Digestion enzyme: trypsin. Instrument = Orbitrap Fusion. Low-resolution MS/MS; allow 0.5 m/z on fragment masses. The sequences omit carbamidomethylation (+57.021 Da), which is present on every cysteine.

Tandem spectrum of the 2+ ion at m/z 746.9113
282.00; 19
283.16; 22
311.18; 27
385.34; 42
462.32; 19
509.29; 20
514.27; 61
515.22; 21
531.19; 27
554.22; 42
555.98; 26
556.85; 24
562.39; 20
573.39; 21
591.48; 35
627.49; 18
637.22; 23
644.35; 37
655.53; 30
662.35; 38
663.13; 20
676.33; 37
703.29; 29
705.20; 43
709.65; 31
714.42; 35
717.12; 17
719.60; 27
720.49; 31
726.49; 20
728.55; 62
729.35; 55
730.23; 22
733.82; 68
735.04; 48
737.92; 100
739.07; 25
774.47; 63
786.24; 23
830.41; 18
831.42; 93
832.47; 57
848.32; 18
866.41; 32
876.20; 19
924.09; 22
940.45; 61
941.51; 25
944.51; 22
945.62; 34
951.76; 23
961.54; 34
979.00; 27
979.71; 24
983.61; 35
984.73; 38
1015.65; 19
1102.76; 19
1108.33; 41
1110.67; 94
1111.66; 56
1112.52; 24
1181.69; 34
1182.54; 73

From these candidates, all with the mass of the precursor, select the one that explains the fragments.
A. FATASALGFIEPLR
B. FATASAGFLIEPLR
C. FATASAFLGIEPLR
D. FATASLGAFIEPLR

(A)

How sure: 0.99
Interpreted peaks: 385.34 y3+; 514.27 y4+; 515.22 y4+ 13C; 531.19 b6-H2O+; 627.49 y5+; 644.35 b7-H2O+; 662.35 b7+; 737.92 precursor-H2O++; 774.47 y6+; 831.42 y7+; 832.47 y7+ 13C; 848.32 b9-H2O+; 866.41 b9+; 944.51 y8+; 961.54 b10-H2O+; 1015.65 y9+; 1102.76 y10+